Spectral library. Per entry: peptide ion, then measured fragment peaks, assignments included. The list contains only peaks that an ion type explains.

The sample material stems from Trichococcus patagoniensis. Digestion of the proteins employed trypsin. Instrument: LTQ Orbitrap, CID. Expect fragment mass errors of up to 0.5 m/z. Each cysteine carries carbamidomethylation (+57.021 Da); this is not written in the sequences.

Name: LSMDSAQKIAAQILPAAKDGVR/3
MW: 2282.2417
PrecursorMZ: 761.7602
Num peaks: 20
407.20 144 y8^2+
520.41 99 y10^2+
534.17 73 b5
574.15 134 y5
622.81 280 b12^2+
679.55 375 b13^2+
723.94 150 y21^3+
733.14 213 b7
813.39 999 y8
814.54 339 y8 iso1
840.02 117 y16^2+
875.74 148 y17^2+
926.40 175 y9
974.39 84 b9
977.13 510 b19^2+
1042.20 109 y20^2+
1116.52 90 b11
1244.48 155 b12
1357.49 192 b13
1470.45 78 b14
Probability correct: 0.99

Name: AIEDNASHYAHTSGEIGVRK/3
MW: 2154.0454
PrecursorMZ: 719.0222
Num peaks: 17
303.32 103 y2
542.55 95 y10^2+
572.28 65 y5
605.39 150 b11^2+
657.75 233 y18^3+
699.65 160 b13^2+
701.24 448 y6 or b7
713.14 54 precursor-18^3+
771.67 131 y14^2+
792.44 114 b15^2+
807.12 147 y15^2+
845.32 105 y8
849.00 60 b16^2+
864.11 189 y16^2+
921.68 331 y17^2+
946.40 186 y9
986.20 999 y18^2+
Probability correct: 0.99

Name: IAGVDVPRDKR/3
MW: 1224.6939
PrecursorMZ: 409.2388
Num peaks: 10
175.00 23 y1
184.68 96 b2
303.01 60 y2
385.68 76 y6^2+
443.28 108 y7^2+
462.25 50 b9^2+
492.89 58 y8^2+
521.28 999 y9^2+
556.84 460 y10^2+
574.10 34 y4
Probability correct: 0.99

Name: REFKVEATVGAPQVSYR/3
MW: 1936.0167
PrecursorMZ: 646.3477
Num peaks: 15
286.14 71 b2
425.19 64 y3
472.17 180 b13^3+ or b8-18^2+
481.14 228 b8^2+
488.78 82 y9^2+
521.89 999 b9-18^2+
530.99 318 b9^2+
539.79 64 y10^2+
585.96 787 b11-18^2+
595.32 220 b11^2+
660.41 172 b5
749.16 539 y6
820.44 87 y7
877.41 763 y8
878.38 353 y8 iso1
Probability correct: 0.99